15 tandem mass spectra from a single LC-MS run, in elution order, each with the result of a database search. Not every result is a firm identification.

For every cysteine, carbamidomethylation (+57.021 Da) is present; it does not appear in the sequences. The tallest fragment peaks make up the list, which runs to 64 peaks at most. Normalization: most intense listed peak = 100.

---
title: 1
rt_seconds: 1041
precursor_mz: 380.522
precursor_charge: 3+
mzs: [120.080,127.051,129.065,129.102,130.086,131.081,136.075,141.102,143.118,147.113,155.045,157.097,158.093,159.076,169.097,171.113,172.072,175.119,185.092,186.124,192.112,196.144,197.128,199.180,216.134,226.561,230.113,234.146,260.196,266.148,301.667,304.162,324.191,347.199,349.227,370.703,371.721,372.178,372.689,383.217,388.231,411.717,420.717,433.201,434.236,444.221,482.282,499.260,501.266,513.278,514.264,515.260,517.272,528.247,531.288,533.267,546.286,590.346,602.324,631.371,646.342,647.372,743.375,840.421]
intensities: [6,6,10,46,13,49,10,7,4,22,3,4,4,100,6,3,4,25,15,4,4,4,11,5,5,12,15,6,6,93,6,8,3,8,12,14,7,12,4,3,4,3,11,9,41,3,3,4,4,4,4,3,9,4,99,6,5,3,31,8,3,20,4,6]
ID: GAGNPSKYMSK - 0.85
Annotation: b2 129.065, y1-H2O 129.102, y1-NH3 130.086, Y immonium 136.075, y1 147.113, a3 158.093, y2-H2O 216.134, y2 234.146, y7-H2O++ 411.717, y7++ 420.717, y4 528.247, y6 743.375, y7 840.421

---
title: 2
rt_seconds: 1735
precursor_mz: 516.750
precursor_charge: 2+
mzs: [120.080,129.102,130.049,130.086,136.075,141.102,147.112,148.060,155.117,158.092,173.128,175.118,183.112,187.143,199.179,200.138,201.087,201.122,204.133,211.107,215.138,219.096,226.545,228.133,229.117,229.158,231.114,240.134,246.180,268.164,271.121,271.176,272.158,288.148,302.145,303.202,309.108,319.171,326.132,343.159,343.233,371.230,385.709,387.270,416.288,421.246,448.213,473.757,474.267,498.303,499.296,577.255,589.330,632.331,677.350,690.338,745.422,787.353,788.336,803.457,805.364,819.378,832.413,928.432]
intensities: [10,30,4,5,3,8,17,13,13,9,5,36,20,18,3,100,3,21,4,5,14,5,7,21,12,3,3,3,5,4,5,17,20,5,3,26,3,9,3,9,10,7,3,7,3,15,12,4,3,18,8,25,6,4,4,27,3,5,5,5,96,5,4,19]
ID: NIDIEESGR - 0.99
Annotation: y1-NH3 158.092, y1 175.118, a2 200.138, internal ID-CO 201.122, b2-NH3 211.107, b2 228.133, internal ID 229.117, y3-NH3 302.145, y3 319.171, b3-NH3 326.132, b3 343.159, y4 448.213, y5 577.255, y6 690.338, y7-H2O 787.353, y7-NH3 788.336, y7 805.364

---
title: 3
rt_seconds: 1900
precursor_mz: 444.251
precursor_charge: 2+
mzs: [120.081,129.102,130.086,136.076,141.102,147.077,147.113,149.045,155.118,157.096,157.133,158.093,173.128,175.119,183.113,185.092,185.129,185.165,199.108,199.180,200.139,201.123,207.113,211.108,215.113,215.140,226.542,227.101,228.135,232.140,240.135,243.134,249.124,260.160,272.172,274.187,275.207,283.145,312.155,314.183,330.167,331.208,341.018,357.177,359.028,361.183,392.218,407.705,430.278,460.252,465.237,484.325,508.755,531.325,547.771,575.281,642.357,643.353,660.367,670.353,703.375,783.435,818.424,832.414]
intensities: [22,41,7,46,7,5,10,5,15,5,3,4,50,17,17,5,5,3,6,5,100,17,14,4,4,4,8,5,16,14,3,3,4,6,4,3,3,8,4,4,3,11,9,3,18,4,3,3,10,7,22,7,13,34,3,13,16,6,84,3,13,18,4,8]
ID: NIETVVGR - 0.99
Annotation: y1-NH3 158.093, y1 175.119, a2 200.139, b2-NH3 211.108, y2-NH3 215.113, b2 228.135, y2 232.140, internal ETV-H2O 312.155, y3-NH3 314.183, internal ETV 330.167, y3 331.208, b3 357.177, y4 430.278, y5 531.325, y6-H2O 642.357, y6 660.367

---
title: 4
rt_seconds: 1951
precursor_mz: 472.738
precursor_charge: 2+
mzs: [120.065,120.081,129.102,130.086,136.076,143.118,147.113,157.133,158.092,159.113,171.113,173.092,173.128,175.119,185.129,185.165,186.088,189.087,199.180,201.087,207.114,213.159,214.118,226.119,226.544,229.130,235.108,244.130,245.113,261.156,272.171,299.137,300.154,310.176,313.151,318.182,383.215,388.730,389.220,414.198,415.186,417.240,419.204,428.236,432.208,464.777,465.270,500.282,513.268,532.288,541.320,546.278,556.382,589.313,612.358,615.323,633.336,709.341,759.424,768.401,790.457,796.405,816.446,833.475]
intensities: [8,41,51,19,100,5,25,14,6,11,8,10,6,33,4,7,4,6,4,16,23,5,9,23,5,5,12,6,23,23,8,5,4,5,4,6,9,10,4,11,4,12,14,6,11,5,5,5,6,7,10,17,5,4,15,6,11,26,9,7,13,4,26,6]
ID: AEVNVPQST - 0.70
Annotation: y1 120.065, a2 173.092, y2-H2O 189.087, b2 201.087, b3 300.154, b4 414.198, y4-NH3 415.186, y4 432.208, b5 513.268

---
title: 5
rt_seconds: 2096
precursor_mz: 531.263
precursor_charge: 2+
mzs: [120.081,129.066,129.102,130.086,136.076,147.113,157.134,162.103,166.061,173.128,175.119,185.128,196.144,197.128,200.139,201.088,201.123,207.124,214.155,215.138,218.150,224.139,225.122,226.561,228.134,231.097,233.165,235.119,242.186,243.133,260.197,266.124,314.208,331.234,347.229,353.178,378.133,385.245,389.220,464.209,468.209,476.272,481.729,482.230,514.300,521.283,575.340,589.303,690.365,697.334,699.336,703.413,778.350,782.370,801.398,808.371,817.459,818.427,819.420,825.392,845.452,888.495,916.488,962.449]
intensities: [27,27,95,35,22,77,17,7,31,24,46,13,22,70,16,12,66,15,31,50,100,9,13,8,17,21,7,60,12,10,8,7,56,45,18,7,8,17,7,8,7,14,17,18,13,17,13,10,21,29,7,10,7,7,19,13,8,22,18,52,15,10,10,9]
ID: not identified

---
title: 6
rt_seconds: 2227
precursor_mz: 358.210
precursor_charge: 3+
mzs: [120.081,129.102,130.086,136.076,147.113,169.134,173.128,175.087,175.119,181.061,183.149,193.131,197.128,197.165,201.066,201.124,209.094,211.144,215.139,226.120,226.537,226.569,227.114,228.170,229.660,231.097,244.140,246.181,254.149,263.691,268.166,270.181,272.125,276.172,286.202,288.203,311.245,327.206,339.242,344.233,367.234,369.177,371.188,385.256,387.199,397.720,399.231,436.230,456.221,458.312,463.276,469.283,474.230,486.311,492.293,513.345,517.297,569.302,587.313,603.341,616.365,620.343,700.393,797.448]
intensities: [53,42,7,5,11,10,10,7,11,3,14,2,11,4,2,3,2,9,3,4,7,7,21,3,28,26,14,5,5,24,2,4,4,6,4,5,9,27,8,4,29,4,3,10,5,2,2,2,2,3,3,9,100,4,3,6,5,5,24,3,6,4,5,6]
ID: FKPLLSRPD - 0.99
Annotation: F immonium 120.081, y2 231.097, b2 276.172, internal KPL 339.242, y3 387.199, y7++ 399.231, y4-H2O 456.221, a4 458.312, y8++ 463.276, b4-NH3 469.283, y4 474.230, b4 486.311, y5-H2O 569.302, y5 587.313, y6 700.393, y7 797.448

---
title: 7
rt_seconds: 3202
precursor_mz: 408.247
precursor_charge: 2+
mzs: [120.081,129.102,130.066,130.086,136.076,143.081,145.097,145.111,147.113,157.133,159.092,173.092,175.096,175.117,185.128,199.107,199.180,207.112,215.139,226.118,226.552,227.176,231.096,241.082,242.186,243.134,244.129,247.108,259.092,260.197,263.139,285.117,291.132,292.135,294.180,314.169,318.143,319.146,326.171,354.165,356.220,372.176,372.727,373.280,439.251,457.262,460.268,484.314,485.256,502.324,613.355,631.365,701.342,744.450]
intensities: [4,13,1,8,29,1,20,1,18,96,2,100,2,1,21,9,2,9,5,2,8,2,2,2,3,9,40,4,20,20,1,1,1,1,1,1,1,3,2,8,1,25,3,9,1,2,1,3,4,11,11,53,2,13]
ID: ALEELLK - 0.99
Annotation: y1-H2O 129.102, y1-NH3 130.086, y1 147.113, a2 157.133, b2 185.128, internal LL-CO 199.180, internal LE-CO 215.139, internal LL 227.176, internal EE-CO 231.096, internal EE-H2O 241.082, y2-H2O 242.186, internal LE 243.134, internal EE 259.092, y2 260.197, b3 314.169, internal LEE-H2O 354.165, internal ELL 356.220, internal LEE 372.176, y6++ 372.727, y3 373.280, y4-H2O 484.314, y4 502.324, y5-H2O 613.355, y5 631.365, y6 744.450

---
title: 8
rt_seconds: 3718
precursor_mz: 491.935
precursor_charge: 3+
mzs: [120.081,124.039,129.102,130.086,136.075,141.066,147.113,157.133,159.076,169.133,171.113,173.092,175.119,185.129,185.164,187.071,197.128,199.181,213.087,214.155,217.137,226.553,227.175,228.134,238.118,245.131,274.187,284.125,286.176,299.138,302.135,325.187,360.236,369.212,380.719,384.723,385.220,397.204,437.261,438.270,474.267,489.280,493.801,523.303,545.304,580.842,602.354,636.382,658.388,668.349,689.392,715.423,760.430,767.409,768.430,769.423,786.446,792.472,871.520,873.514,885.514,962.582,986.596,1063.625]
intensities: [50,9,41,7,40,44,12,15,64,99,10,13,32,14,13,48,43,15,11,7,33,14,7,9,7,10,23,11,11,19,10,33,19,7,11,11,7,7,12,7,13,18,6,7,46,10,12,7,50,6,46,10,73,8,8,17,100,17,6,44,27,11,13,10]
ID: GEETALLASIEGKR - 0.99
Annotation: a2 159.076, y1 175.119, b2 187.071, internal ETA-H2O 284.125, internal TAL 286.176, internal ETA 302.135, y3 360.236, y7++ 380.719, y8++ 437.261, y4 489.280, y9++ 493.801, y6 689.392, y7 760.430, y8 873.514, y9 986.596

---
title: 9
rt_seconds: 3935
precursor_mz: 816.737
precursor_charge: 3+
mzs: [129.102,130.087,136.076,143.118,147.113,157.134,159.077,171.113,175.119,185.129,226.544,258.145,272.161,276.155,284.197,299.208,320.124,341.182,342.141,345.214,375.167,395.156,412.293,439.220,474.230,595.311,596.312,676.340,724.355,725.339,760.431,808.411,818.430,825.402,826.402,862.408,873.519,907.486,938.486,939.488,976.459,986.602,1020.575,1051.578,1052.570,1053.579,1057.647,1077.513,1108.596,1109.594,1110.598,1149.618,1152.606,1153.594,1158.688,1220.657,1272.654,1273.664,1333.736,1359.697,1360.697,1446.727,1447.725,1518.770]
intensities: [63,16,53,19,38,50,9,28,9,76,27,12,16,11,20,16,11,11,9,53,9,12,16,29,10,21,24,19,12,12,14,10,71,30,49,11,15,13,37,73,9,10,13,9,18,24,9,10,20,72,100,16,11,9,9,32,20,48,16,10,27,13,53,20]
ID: unknown

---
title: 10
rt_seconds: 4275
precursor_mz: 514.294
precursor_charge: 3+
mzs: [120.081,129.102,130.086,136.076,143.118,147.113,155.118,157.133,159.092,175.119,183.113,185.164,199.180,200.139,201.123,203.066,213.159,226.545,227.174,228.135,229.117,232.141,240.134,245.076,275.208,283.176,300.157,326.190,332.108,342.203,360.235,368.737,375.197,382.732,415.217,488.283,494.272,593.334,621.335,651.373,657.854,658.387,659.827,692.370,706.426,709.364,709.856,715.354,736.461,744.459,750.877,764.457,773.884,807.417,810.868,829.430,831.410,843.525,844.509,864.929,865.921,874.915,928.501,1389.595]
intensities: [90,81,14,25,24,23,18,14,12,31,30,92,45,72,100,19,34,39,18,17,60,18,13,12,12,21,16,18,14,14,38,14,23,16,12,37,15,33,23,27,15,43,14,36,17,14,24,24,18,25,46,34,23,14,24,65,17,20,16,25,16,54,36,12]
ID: NIDLNQVEQVLKK - 0.85
Annotation: y1-H2O 129.102, y1-NH3 130.086, y1 147.113, a2 200.139, b2 228.135, y2 275.208, y6 744.459, y7 843.525

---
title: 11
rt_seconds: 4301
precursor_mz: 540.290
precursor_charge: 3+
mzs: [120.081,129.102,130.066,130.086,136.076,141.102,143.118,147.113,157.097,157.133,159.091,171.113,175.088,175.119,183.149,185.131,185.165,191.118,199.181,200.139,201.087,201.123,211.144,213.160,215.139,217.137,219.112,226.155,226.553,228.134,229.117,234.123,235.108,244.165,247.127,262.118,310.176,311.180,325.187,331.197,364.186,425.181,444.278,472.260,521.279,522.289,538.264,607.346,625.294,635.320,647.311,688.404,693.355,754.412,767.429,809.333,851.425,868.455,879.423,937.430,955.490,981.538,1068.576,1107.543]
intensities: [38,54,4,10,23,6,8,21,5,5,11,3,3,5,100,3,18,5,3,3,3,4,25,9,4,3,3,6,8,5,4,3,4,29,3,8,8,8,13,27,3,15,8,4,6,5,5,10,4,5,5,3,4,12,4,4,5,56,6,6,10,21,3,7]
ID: VIIWGIDEW[Oxidation]STRK - 0.35
Annotation: y1-H2O 129.102, y1-NH3 130.086, y1 147.113, W immonium 159.091, a2 185.165, b2 213.160, y10++ 647.311, y5 693.355, y7 937.430, y9 1107.543

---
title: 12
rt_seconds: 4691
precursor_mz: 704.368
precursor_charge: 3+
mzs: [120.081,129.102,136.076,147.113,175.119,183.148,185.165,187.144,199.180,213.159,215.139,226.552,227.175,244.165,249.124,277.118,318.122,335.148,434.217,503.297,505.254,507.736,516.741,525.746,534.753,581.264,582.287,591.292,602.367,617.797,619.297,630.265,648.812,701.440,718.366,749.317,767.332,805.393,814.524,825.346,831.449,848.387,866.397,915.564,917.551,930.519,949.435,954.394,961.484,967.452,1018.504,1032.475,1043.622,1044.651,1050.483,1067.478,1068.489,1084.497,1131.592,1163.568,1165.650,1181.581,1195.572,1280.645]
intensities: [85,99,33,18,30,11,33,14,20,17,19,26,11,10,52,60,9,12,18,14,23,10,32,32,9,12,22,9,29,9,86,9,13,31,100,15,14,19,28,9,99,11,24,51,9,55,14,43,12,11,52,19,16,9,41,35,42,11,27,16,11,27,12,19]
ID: ESGGHIGEVTTLVLVNAVCR - 0.99
Annotation: y1 175.119, internal LV-CO 185.165, internal TL-CO 187.144, internal LV 213.159, internal TL 215.139, y2-NH3 318.122, y2 335.148, y3 434.217, y4 505.254, b11-H2O++ 525.746, b11++ 534.753, b6 581.264, b12-H2O++ 582.287, b12++ 591.292, y5 619.297, y6 718.366, b8-H2O 749.317, b8 767.332, y7 831.449, b9-H2O 848.387, b9 866.397, y8 930.519, b10-H2O 949.435, b10 967.452, b11-H2O 1050.483, b11 1068.489, b12-H2O 1163.568, b12 1181.581, b13 1280.645

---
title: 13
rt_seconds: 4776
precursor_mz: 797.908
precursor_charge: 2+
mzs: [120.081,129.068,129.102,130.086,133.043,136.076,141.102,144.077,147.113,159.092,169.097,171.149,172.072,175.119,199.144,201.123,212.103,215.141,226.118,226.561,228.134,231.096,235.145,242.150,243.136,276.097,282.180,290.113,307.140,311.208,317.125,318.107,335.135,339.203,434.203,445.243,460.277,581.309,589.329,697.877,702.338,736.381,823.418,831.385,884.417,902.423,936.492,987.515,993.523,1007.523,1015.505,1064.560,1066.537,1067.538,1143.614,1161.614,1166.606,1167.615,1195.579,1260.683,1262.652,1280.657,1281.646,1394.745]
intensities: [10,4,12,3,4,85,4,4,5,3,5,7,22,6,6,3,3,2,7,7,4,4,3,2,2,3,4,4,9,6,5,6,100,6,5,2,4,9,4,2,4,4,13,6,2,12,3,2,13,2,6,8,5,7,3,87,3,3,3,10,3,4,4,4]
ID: NGYVPAGISFEEALK - 0.99
Annotation: F immonium 120.081, y1-H2O 129.102, y1-NH3 130.086, Y immonium 136.076, internal PA-CO 141.102, a2 144.077, y1 147.113, internal PA 169.097, b2 172.072, internal IS 201.123, internal PAG 226.118, internal AGI 242.150, a3 307.140, b3-H2O 317.125, b3-NH3 318.107, b3 335.135, internal PAGI 339.203, b4 434.203, y4 460.277, y11++ 581.309, y6 736.381, y7 823.418, y9 993.523, y10 1064.560, y11 1161.614, y12 1260.683

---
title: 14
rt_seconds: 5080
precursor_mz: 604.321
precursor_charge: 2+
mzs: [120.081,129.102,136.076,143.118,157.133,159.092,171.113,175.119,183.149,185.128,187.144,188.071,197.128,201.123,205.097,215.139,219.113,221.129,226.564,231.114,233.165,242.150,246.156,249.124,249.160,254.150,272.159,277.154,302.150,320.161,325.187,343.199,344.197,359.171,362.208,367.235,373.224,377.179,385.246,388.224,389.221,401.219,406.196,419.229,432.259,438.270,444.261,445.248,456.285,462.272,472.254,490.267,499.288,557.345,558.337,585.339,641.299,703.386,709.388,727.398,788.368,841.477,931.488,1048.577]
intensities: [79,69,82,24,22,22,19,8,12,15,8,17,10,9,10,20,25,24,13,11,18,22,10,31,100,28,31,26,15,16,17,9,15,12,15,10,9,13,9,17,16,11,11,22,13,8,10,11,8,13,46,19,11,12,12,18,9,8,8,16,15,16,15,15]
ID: YIEVDGVKVW - 0.65
Annotation: Y immonium 136.076, W immonium 159.092, y1 205.097, a2 249.160, b2 277.154, b3 406.196, y3 432.259, y8 931.488

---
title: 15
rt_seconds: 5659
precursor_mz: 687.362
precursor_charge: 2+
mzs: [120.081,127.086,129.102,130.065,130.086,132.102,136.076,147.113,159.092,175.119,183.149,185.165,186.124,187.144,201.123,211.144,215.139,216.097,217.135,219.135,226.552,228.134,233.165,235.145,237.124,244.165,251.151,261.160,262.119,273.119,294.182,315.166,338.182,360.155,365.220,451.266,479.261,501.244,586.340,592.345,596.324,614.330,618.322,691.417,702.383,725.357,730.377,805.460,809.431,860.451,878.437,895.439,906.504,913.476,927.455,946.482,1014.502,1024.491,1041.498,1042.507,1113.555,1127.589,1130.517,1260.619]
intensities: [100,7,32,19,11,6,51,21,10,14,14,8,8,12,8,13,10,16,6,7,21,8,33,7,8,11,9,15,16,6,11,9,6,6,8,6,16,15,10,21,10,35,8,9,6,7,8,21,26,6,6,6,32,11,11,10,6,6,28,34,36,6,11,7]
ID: LFAEYDRFISL - 0.90
Annotation: F immonium 120.081, y1 132.102, Y immonium 136.076, y2-H2O 201.123, y2 219.135, a2 233.165, b2 261.160, b7 895.439, y7 913.476, a8 1014.502, b8-H2O 1024.491, b8 1042.507, y9 1113.555, y10 1260.619

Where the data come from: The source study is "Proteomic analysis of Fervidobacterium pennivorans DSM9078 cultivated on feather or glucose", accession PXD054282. The sample was sourced from Fervidobacterium pennivorans DSM 9078. Proteins were extracted by bead-beating, briefly run into SDS-PAGE as a single band, alkylated and digested with trypsin. Peptides were analysed on an Orbitrap Exploris 480 in data-dependent mode and quantified by spectral counting. Sample conditions: strain: DSM 9078; genome: CP003260. Proteolysis was carried out with trypsin. Instrument for these spectra: Orbitrap Exploris 480.